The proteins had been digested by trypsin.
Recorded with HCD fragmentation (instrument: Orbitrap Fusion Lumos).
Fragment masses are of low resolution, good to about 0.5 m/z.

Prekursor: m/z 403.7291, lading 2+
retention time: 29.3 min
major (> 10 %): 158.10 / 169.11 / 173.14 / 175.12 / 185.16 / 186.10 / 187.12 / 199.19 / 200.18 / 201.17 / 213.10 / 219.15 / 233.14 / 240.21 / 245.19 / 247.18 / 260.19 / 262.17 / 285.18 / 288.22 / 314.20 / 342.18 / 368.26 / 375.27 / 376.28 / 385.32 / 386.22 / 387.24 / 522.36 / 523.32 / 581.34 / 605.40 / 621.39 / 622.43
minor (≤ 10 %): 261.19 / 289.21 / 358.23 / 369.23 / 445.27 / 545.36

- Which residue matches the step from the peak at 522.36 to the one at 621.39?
  The residue mass of valine (V) is 99.07, which matches the gap of 99.03.

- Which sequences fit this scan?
  ANVFLSR (very strong, 99%)

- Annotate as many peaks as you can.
  522.36 is y4; 186.10 is b2; 621.39 is y5; 375.27 is y3; 175.12 is y1; 523.32 is y4 M+1; 622.43 is y5 M+1; 262.17 is y2; 169.11 is b2-NH3; 376.28 is y3 M+1; 368.26 is y6^2+; 285.18 is b3; 158.10 is a2 or y1-NH3; 545.36 is b5; 358.23 is y3-NH3

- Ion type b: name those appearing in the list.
  b2, b3 and b5.

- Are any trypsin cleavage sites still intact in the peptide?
  Zero missed sites.